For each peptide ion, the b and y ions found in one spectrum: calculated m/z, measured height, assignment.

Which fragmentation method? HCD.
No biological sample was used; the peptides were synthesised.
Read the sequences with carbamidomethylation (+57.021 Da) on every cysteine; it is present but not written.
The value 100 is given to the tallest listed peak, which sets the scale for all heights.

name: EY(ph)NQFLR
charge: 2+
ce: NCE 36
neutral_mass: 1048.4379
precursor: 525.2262
masses: [175.119,288.203,373.080,435.271,487.122,563.330,677.373,920.403]
heights: [100,82,6,78,8,40,55,11]
assignment: ["y1","y2","b2","y3","b3","y4","y5","y6"]

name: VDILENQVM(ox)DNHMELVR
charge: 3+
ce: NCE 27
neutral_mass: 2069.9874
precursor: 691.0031
masses: [175.119,215.103,274.187,328.187,387.271,392.710,441.271,449.732,507.245,516.314,570.313,580.763,630.297,647.354,694.326,751.348,812.415,815.869,872.411,898.456,928.953,986.467,1013.483,1160.519,1259.587]
heights: [26,47,9,81,10,3,11,4,7,11,7,20,27,10,13,74,3,100,77,11,23,14,9,16,7]
assignment: ["y1","b2","y2","b3","y3","y6^2","b4","y7^2","y8^2","y4","b5","y9^2","y10^2","y5","y11^2","y12^2","b7","y13^2","y14^2","y7","y15^2","y16^2","y8","y9","y10"]

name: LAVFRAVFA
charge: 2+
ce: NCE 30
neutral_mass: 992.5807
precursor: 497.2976
masses: [185.128,237.123,284.197,329.705,379.240,405.237,563.330,587.366,658.404,710.398,757.472,809.467,880.504,904.540]
heights: [58,48,6,4,2,3,9,5,17,56,58,100,45,8]
assignment: ["b2","y2","b3","b6^2","b7^2","y7^2","y5","b5","b6","y6","b7","y7","y8","b8"]

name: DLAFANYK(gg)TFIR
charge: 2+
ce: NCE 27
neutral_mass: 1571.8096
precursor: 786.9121
masses: [175.119,229.118,288.203,300.155,435.271,447.224,471.264,518.261,528.285,536.319,563.804,632.304,637.338,672.857,729.399,778.457,795.367,941.520,1037.505,1055.563,1126.600,1138.553,1273.669,1285.621,1344.706,1398.705]
heights: [18,69,8,100,15,23,4,13,12,36,15,4,48,38,4,37,7,37,3,74,89,2,40,1,17,2]
assignment: ["y1","b2","y2","b3","y3","b4","y6^2","b5","y7^2","y4","y8^2","b6","y9^2","y10^2","y11^2","y5","b7","y6","b8","y7","y8","b9","y9","b10","y10","b11"]

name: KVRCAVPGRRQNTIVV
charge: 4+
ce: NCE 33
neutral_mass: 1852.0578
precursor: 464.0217
masses: [118.086,217.155,308.173,357.708,394.233,406.234,434.745,474.933,508.616,542.639,544.302,546.311,570.336,575.662,579.334,615.340,619.870,655.389,811.461,818.962]
heights: [37,11,4,9,1,4,3,2,36,17,2,59,100,53,41,2,2,2,1,2]
assignment: ["y1","y2","b5^2","b6^2","b10^3","b7^2","b8^2","b12^3","b13^3","y14^3","b4","b14^3","y10^2","y15^3","b15^3","b5","y11^2","y12^2","b7","b14^2"]

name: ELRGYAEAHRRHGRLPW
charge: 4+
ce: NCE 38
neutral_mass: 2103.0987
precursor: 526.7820
masses: [205.097,243.134,302.150,383.211,399.235,405.564,415.234,429.243,447.237,456.257,461.262,472.257,495.936,511.931,539.312,550.290,563.965,569.298,571.335,601.659,607.842,619.320,621.331,628.357,634.010,643.360,670.353,690.357,765.415,819.400,845.443,890.437]
heights: [7,1,41,13,5,4,8,100,9,8,12,7,9,1,3,11,9,47,3,8,1,12,3,13,4,4,3,19,9,21,1,3]
assignment: ["y1","b2","y2","y6^2","b3","y9^3","y3","y10^3","b11^3","b4","y7^2","y11^3","y12^3","b13^3","y8^2","y13^3","b14^3","y14^3","y4","b15^3","y9^2","b5","y15^3","y5","b16^3","y10^2","b11^2","b6","y6","b7","b14^2","b8"]

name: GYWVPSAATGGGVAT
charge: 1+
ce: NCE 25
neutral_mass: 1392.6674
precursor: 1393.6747
masses: [407.171,506.240,562.283,603.293,633.320,704.357,761.362,832.399,888.442,933.446,987.511,990.468,1047.489,1104.511,1173.590,1203.579,1274.616]
heights: [6,5,4,2,6,4,5,10,100,9,11,4,5,6,4,28,20]
assignment: ["b3","b4","y7","b5","y8","y9","b7","b8","y11","b9","y12","b10","b11","b12","y13","b13","b14"]

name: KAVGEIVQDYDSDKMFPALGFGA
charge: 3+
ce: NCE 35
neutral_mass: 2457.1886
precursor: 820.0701
masses: [147.076,200.139,294.145,299.208,351.166,356.229,464.250,485.272,598.356,632.340,697.424,774.881,825.483,840.401,913.935,940.510,997.980,1054.522,1083.033,1103.573,1218.600,1420.659]
heights: [100,15,57,35,28,12,23,46,82,63,86,9,32,34,52,43,32,9,14,12,17,11]
assignment: ["y2","b2","y3","b3","y4","b4","y5","b5","b6","y7","b7","b14^2","b8","b15^2","b16^2","b9","b18^2","b19^2","b20^2","b10","b11","b13"]

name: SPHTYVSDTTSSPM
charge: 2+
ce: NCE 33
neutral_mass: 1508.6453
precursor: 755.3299
masses: [150.058,185.092,247.111,322.151,334.143,423.199,444.198,494.722,586.262,685.330,772.362,887.389,988.437,1089.485,1176.517,1263.549]
heights: [2,4,100,3,9,3,2,3,4,8,2,5,3,2,1,4]
assignment: ["y1","b2","y2","b3","y3","b4","b8^2","b9^2","b5","b6","b7","b8","b9","b10","b11","b12"]

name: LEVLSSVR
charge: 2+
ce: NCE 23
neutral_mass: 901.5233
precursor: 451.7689
masses: [175.119,243.134,330.706,342.202,361.219,395.227,448.251,455.286,561.336,660.404,789.446]
heights: [2,80,6,25,6,1,35,3,50,100,15]
assignment: ["y1","b2","y6^2","b3","y3","y7^2","y4","b4","y5","y6","y7"]

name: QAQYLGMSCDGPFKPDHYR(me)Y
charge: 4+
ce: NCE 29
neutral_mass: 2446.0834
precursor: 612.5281
masses: [200.103,326.664,328.162,412.877,431.884,432.704,491.225,496.751,515.261,523.570,552.581,596.261,615.268,618.812,647.322,652.320,652.963,661.330,704.836,767.347,784.851,792.371,828.367,864.400,893.887,922.398,978.940,992.495]
heights: [15,7,14,2,9,10,14,9,3,14,29,12,26,31,90,22,11,18,76,3,43,8,100,49,11,57,7,3]
assignment: ["b2","y4^2","b3","y9^3","y10^3","y6^2","b4","y7^2","y3","y12^3","y13^3","y14^3","y15^3","y9^2","y10^2","y4","y16^3","b6","y11^2","y5","y12^2","b7","y13^2","y6","y14^2","y15^2","y16^2","y7"]

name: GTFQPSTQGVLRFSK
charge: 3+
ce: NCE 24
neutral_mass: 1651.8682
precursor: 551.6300
masses: [159.076,434.203,518.301,561.817,610.343,674.373,747.907]
heights: [3,3,1,2,100,12,15]
assignment: ["b2","b4","y9^2","y10^2","y11^2","y12^2","y13^2"]

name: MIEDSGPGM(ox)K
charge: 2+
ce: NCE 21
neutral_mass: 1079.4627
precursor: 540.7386
masses: [147.113,245.132,374.174,418.676,448.222,475.218,489.201,505.244,576.233,592.276,633.255,707.303,836.345,934.365,949.430]
heights: [2,50,10,4,4,9,5,9,4,10,1,23,100,2,13]
assignment: ["y1","b2","b3","y8^2","y4","y9^2","b4","y5","b5","y6","b6","y7","y8","b9","y9"]

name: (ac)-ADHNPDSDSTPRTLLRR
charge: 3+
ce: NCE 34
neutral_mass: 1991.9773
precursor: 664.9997
masses: [175.119,229.082,366.141,456.299,480.184,506.822,550.338,607.852,651.368,692.263,708.881,757.408,814.429,882.959,894.322,909.940]
heights: [94,1,89,4,81,1,48,3,34,4,4,100,30,2,6,7]
assignment: ["y1","b2","b3","y7^2","b4","y8^2","y9^2","y10^2","y11^2","b6","y12^2","y13^2","y14^2","y15^2","b8","b16^2"]